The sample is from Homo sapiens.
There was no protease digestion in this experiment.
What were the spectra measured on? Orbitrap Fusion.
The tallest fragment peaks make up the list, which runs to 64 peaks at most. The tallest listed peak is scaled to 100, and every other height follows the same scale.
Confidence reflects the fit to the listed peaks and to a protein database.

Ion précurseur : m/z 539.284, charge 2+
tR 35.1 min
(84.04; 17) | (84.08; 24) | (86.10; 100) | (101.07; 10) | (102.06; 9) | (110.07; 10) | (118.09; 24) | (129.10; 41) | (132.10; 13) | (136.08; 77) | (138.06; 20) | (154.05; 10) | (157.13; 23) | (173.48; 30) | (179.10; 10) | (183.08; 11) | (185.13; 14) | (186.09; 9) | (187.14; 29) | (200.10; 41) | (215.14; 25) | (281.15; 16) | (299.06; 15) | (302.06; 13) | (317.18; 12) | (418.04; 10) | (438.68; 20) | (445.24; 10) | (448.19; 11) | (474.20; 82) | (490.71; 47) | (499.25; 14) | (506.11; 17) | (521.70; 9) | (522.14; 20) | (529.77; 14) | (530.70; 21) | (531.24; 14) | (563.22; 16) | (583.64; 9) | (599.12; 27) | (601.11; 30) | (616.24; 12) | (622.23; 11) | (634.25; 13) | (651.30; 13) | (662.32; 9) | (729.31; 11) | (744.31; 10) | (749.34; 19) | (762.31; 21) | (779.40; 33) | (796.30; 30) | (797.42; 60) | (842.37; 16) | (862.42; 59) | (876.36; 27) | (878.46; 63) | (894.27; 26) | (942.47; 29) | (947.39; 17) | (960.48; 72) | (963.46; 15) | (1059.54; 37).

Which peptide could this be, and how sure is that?
AQVKPDGTYV [99%]

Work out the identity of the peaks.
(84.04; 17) imm(Q-NH3) | (84.08; 24) imm(K-NH3) | (86.10; 100) unknown | (101.07; 10) imm(Q) | (102.06; 9) unknown | (110.07; 10) unknown | (118.09; 24) y1 | (129.10; 41) unknown | (132.10; 13) unknown | (136.08; 77) imm(Y) | (138.06; 20) unknown | (154.05; 10) unknown | (157.13; 23) unknown | (173.48; 30) unknown | (179.10; 10) unknown | (183.08; 11) b2-NH3 | (185.13; 14) unknown | (186.09; 9) unknown | (187.14; 29) unknown | (200.10; 41) b2 | (215.14; 25) unknown | (281.15; 16) y2 | (299.06; 15) unknown | (302.06; 13) unknown | (317.18; 12) unknown | (418.04; 10) unknown | (438.68; 20) unknown | (445.24; 10) unknown | (448.19; 11) unknown | (474.20; 82) unknown | (490.71; 47) unknown | (499.25; 14) unknown | (506.11; 17) unknown | (521.70; 9) unknown | (522.14; 20) unknown | (529.77; 14) unknown | (530.70; 21) unknown | (531.24; 14) unknown | (563.22; 16) unknown | (583.64; 9) unknown | (599.12; 27) unknown | (601.11; 30) unknown | (616.24; 12) unknown | (622.23; 11) unknown | (634.25; 13) unknown | (651.30; 13) y6 | (662.32; 9) unknown | (729.31; 11) unknown | (744.31; 10) unknown | (749.34; 19) unknown | (762.31; 21) unknown | (779.40; 33) y7 | (796.30; 30) unknown | (797.42; 60) b8 | (842.37; 16) unknown | (862.42; 59) unknown | (876.36; 27) unknown | (878.46; 63) y8 | (894.27; 26) unknown | (942.47; 29) b9-H2O | (947.39; 17) unknown | (960.48; 72) b9 | (963.46; 15) unknown | (1059.54; 37) unknown.
Likely interfering peptide: AM(ox)TQDAQNAL (2+), giving y1 132.10, y3 317.18, y4 445.24, b4 448.19, b5 563.22, b6 634.25, b7 762.31, b8 876.36, b9 947.39